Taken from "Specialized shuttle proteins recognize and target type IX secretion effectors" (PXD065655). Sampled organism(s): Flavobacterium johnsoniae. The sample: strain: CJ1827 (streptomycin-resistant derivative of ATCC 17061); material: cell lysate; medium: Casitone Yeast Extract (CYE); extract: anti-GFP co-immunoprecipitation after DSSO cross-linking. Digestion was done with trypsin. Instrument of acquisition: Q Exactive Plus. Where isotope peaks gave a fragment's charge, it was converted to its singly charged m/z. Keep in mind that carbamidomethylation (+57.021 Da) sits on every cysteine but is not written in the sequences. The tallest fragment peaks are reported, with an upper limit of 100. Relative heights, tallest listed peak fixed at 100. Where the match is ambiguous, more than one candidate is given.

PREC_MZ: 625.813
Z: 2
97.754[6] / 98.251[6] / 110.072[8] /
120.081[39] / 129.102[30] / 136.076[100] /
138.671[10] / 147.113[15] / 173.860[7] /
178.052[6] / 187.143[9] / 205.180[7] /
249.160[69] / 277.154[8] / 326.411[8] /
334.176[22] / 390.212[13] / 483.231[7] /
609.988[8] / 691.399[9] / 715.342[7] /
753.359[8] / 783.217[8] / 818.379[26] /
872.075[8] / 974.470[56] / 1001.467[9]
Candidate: YIGVGNEQWGK
Confidence: 0.99
Mods: none | Monoisotopic mass: 1249.6091 Da | Explained intensity: 68% | From protein: non-reducing end alpha-L-arabinofuranosidase (Fjoh_3113, A5FF88) | Position in protein: 374-384 | Measured neutral mass: 1249.611 Da | Stretches of unproven order: Y1-I2, G5-Q8, W9-G10
Fragment assignments:
147.11 → y1+
390.21 → y3+
818.38 → y7+
974.47 → y9+
277.15 → b2+
334.18 → b3+
129.10 → y1-H2O+
715.34 → b7-H2O+
249.16 → a2+
136.08 → imm Y